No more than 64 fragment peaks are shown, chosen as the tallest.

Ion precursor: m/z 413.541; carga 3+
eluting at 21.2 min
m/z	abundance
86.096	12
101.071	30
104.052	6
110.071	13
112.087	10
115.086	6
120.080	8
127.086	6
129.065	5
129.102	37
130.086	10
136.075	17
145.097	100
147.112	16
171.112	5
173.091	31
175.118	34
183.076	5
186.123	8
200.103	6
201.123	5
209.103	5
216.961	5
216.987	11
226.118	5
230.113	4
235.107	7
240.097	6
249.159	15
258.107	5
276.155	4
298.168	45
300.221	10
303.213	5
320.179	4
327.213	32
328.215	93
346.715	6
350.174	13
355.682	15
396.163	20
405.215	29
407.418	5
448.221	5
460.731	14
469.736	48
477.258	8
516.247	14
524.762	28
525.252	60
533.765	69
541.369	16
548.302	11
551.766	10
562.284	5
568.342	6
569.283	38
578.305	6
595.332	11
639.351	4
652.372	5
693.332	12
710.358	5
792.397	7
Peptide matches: {"TAQEVDTYRR": "confident, 99%"}
Elemental formula: C51H83N17O19
Calculated monoisotopic mass: 1237.6051 Da
Cleavages seen: 7 of 9
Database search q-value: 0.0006
Precursor neutral mass: 1237.601 Da
Order not shown by the fragments: T7-R9
Fragment assignments: 101.071 -> imm Q | 112.087 -> imm R-NH3 | 136.075 -> imm Y | 145.097 -> a2+ | 173.091 -> b2+ | 175.118 -> y1+ | 200.103 -> AQ internal | 230.113 -> QE-CO internal | 240.097 -> QE-H2O internal | 258.107 -> QE internal | 298.168 -> y4++ | 355.682 -> y5++ | 405.215 -> y6++ | 460.731 -> y7-H2O++ | 469.736 -> y7++ | 477.258 -> y3-NH3+ | 524.762 -> y8-H2O++ | 525.252 -> y8-NH3++ | 533.765 -> y8++ | 569.283 -> y9++ | 578.305 -> y4-NH3+ | 595.332 -> y4+ | 693.332 -> y5-NH3+ | 710.358 -> y5+ | 792.397 -> y6-NH3+

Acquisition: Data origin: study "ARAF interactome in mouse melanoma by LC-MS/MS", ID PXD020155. Sample from Mus musculus. Conditions of this sample: strain: NRAS-mutated mouse melanoma cells; material: cultured melanoma cells; medium: HAM F-12 with 10% fetal bovine serum; extract: anti-ARAF immunoprecipitation, on-bead tryptic digest. Enzyme: trypsin. Fragmentation: HCD; instrument: Q Exactive HF-X.